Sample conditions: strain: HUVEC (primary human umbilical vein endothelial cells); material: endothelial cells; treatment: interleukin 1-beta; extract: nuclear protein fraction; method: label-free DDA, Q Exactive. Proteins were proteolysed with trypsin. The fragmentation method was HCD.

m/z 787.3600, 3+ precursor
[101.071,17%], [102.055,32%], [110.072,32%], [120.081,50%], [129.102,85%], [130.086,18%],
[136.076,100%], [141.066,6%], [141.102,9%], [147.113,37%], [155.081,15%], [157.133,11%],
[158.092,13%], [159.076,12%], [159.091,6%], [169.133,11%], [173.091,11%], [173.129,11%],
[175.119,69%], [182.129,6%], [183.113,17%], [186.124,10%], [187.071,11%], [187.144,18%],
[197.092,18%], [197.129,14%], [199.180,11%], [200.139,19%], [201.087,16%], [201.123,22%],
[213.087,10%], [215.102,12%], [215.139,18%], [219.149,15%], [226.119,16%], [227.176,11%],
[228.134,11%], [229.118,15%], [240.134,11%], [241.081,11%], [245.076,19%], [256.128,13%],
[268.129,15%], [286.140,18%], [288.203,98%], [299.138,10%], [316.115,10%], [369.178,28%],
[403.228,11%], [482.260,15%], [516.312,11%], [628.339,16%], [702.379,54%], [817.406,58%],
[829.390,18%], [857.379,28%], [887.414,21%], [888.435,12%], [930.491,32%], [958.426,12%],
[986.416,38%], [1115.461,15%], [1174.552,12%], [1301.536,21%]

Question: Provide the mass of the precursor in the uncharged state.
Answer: Computed: 2359.058 Da. Method: (m/z − 1.00728) × 3.

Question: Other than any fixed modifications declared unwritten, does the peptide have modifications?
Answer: No modification to report.

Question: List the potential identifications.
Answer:
* YYRDSTAEEADELDGEIDLR | 99%

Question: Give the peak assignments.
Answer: Imm-E 102.06, Imm-Y 136.08, internal-TA-H2O 155.08, y1-NH3 158.09, internal-AD-CO 159.08, internal-TA 173.09, y1 175.12, internal-AD 187.07, internal-AE 201.09, internal-LD-CO 201.12, internal-LD 229.12, internal-DE 245.08, internal-LDG 286.14, y2 288.20, a2 299.14, internal-EAD 316.12, y3 403.23, y4 516.31, y5-NH3 628.34, y6 702.38, y7 817.41, y15-H2O 2+ 829.39, b7 857.38, y8 930.49, a8 958.43, b8 986.42, b9 1115.46, y10 1174.55, b11 1301.54

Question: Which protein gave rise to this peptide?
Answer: TRIO and F-actin-binding protein (TRIOBP, Q9H2D6), residues 1821 to 1840.

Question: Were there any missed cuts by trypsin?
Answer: Yes: after R3 (1 in all).